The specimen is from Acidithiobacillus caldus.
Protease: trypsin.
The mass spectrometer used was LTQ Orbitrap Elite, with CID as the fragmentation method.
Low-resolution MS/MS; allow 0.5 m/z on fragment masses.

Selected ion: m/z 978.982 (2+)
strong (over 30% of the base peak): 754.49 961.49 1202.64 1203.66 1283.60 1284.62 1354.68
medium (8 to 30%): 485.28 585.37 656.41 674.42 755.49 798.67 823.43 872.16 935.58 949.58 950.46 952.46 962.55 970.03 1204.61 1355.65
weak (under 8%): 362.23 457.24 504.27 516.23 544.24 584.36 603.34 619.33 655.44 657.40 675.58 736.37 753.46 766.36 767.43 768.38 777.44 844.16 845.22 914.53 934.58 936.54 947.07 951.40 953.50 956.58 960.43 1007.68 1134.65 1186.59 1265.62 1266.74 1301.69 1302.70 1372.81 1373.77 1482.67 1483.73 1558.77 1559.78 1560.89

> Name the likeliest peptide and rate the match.
TLFLQAPSFEGFDGGAGSR
Match confidence: 99%

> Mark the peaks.
- b3, 362.23
- b4-H2O, 457.24
- y6, 504.27
- b5-H2O, 585.37
- b5, 603.34
- y7, 619.33
- b6-H2O, 656.41
- b6, 674.42
- b6 13C, 675.58
- b7-H2O, 753.46
- b7-NH3, 754.49
- b7-NH3 13C, 755.49
- y8, 766.36
- y16++, 798.67
- y9, 823.43
- y17++, 872.16
- y10-H2O, 934.58
- y10, 952.46
- y10 13C, 953.50
- precursor-H2O++, 970.03
- b10, 1134.65
- y12, 1186.59
- y13-H2O, 1265.62
- y13-H2O 13C, 1266.74
- y13, 1283.60
- y13 13C, 1284.62
- y14, 1354.68
- y14 13C, 1355.65
- y15, 1482.67
- y15 13C, 1483.73